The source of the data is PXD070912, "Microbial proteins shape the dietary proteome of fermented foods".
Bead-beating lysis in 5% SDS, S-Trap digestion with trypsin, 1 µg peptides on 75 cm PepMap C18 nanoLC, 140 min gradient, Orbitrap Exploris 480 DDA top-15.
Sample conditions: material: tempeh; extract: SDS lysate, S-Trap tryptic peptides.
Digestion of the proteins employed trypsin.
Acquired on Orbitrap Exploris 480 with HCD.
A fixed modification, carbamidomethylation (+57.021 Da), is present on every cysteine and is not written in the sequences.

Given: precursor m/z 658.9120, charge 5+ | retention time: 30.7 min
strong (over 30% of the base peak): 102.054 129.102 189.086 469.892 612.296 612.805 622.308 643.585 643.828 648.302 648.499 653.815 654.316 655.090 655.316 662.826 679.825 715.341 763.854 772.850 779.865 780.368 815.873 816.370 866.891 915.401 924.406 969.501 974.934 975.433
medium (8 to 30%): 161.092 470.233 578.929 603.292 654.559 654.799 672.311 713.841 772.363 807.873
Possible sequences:
* ENKHTTIAASTSTTDTSDAN(+0.98)HHPTTEHEKK, probability 80%
* something else, probability 20%
Annotated peaks:
m/z 969.501: y8
m/z 622.308: y10^2+
m/z 679.825: y11^2+
m/z 715.341: y12^2+
m/z 772.850: y13^2+
m/z 816.370: y14^2+
m/z 866.891: y15^2+
m/z 924.406: y16^2+
m/z 974.934: y17^2+
m/z 779.865: b15^2+
m/z 129.102: y1-H2O
m/z 763.854: y13-H2O^2+
m/z 915.401: y16-H2O^2+
m/z 612.296: b12-H2O^2+
m/z 662.826: b13-H2O^2+
m/z 713.841: b14-NH3^2+
m/z 102.054: a1
m/z 161.092: ST-CO internal
m/z 189.086: ST internal
m/z 780.368: b15^2+ 13C
m/z 975.433: y17^2+ 13C